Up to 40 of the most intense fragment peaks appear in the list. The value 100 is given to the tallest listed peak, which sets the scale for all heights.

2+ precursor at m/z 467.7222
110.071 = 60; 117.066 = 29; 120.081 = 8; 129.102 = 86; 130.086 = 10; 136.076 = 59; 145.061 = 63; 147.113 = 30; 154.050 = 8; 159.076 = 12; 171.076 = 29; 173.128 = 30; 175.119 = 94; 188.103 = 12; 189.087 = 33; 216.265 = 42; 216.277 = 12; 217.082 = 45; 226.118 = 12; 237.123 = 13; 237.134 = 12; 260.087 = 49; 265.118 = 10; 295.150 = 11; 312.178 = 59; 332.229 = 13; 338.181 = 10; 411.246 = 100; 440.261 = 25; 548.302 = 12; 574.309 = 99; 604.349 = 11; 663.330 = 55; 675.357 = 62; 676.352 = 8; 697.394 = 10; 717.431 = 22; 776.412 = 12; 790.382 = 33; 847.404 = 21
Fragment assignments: 175.119 y1+, 312.178 y2+, 411.246 y3+, 574.309 y4+, 675.357 y5+, 338.181 y5++, 790.382 y6+, 847.404 y7+, 145.061 b2+, 260.087 b3+, 295.150 y2-NH3+, 117.066 a2+, 189.087 int DT-CO, 217.082 int DT, 237.123 int TY-CO, 237.134 int VH, 265.118 int TY, 110.071 imm H, 136.076 imm Y
Proposed sequence: SGDTYVHR
Confidence in the match: very strong
Chemical formula: C39H59N13O14
Calculated mass: 933.4304 Da
Precursor error: -0.6 ppm
Matched intensity: 65%
Bonds covered: 7 of 7
Measured neutral mass: 933.430 Da

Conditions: Experimental condition: organism: microbial mat metagenome (Epsilon- and Gammaproteobacteria); material: filamentous microbial biofilm; setting: shallow-water marine gas vent, about 3 m depth; extract: total protein, Laemmli buffer and urea, in-gel trypsin digest; method: label-free nanoLC-MS/MS, C18, Q Exactive HF, data-dependent acquisition. Digestion was done with trypsin.